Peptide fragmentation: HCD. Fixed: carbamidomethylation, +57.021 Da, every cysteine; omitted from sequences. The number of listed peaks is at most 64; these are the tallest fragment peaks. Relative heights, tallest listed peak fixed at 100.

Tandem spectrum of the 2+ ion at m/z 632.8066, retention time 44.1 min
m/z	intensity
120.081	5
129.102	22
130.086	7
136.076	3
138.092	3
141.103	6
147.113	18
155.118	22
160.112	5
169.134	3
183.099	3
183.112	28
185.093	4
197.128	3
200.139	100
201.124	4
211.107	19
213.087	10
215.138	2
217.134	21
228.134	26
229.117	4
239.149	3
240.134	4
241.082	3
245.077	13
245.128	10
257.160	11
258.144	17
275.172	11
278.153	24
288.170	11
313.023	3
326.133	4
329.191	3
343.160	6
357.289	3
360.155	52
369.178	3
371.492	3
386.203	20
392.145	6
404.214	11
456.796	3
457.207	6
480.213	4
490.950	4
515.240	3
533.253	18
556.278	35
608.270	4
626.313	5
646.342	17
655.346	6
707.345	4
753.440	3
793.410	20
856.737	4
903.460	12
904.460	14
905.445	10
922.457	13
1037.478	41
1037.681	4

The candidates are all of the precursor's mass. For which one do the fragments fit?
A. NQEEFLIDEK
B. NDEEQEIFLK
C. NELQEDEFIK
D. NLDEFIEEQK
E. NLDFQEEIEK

Pick D, NLDEFIEEQK.

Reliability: almost certain, 99%
Identified fragments:
200.14,a2
1037.48,y8
228.13,b2
129.10,y1-H2O
793.41,y6
386.20,y3-H2O
211.11,b2-NH3
533.25,y4
147.11,y1
258.14,y2-NH3
646.34,y5
922.46,y7
245.08,int(DE)
275.17,y2
404.21,y3
257.16,y2-H2O
130.09,y1-NH3
392.15,int(DEF)
343.16,b3
120.08,immonium F
326.13,b3-NH3
229.12,int(LD)
201.12,int(LD-CO)
515.24,y4-H2O